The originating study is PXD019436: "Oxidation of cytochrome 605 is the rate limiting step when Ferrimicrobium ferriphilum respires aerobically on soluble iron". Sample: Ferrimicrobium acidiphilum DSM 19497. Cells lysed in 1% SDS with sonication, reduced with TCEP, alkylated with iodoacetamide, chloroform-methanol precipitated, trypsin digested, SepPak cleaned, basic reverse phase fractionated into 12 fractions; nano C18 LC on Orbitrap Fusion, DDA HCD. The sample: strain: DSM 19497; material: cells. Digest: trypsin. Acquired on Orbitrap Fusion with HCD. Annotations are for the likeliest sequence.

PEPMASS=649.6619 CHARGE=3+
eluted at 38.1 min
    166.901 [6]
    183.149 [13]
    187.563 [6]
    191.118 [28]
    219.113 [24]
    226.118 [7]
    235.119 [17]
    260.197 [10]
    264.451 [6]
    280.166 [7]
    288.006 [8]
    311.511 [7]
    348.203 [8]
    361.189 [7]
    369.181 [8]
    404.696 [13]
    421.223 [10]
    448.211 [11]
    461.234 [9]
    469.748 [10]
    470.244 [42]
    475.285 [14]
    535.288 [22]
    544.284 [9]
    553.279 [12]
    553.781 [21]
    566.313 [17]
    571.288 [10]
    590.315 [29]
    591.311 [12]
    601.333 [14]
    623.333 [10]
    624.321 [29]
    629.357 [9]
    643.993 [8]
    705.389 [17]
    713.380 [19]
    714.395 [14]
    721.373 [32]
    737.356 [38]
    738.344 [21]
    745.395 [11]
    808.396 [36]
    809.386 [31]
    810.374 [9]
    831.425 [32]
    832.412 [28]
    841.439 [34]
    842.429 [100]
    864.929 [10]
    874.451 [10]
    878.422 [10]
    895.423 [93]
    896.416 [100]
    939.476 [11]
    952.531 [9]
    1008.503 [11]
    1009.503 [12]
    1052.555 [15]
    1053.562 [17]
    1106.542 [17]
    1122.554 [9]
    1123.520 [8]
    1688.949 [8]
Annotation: 260.197 y2, 475.285 y4, 590.315 y5, 737.356 y6, 369.181 y6(2+), 808.396 y7, 404.696 y7(2+), 895.423 y8, 448.211 y8(2+), 1008.503 y9, 553.279 y10(2+), 864.929 y15(2+), 219.113 b2, 566.313 b5, 713.380 b6, 842.429 b7, 939.476 b8, 470.244 b8(2+), 1052.555 b9, 831.425 y8-64, 544.284 y10-18(2+), 461.234 b8-18(2+), 1122.554 b10-17, 191.118 a2, 643.993 precursor-17(3+), 235.119 int(PH), 348.203 int(PHI), 721.373 int(PHIFQ[+0.9840]P), 1009.503 y9+i, 1053.562 b9+i
Candidate: AFPHIFQ[+0.9840]PLSAM[+15.9949]N[+0.9840]SQIK
ID confidence: 25%
Also possible: none of these (prob. 75%)